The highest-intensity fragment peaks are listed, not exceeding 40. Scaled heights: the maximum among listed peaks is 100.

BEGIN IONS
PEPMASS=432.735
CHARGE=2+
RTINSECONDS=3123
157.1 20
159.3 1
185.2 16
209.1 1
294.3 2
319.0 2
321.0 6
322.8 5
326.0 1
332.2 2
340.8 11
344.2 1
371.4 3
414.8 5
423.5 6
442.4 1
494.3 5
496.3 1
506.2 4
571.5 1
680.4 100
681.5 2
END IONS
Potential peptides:
  AIWAEFK 0.98
Elemental formula: C43H61N9O10; Cleavages seen: 4 of 6; Peptide ends: one end was not made by the enzyme
Assignments:
mz,ion
157.1,a2
185.2,b2
294.3,y2
340.8,y5(2+)
371.4,b3
423.5,y3
494.3,y4
680.4,y5
681.5,y5+i

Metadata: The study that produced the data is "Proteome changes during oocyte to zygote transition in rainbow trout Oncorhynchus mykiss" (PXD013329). Species of origin: Oncorhynchus mykiss. Recorded for this sample: material: egg; extract: 1% SDS lysate, in-gel trypsin digest. Cleavage enzyme: trypsin. Fragment spectra were generated by CID and measured on LTQ Orbitrap Elite. MS2 resolution: low (0.5 m/z tolerance).